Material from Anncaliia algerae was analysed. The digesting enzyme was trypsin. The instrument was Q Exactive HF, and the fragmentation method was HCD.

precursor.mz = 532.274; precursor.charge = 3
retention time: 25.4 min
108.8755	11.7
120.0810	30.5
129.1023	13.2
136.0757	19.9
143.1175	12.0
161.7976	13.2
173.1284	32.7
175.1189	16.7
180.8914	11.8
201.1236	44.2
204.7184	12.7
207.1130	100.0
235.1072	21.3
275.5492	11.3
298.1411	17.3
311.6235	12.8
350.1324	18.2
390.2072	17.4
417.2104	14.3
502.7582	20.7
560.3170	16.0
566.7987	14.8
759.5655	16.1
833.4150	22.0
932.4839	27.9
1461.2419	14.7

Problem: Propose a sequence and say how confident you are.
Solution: SFDISIVGTDQEKR
Estimated probability: 0.99

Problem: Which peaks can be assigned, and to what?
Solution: 120.0810: imm F | 173.1284: int. IS-CO | 175.1189: y1 | 201.1236: int. IS | 207.1130: a2 | 235.1072: b2 | 350.1324: b3 | 417.2104: y7^2+ | 560.3170: y4 | 566.7987: y10^2+ | 833.4150: y7 | 932.4839: y8

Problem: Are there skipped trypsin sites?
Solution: Count: 1. Location: after K13.

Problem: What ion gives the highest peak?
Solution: The ion observed at m/z 207.1130 is a2. It represents the first 2 residues (SF), charge 1+, minus CO.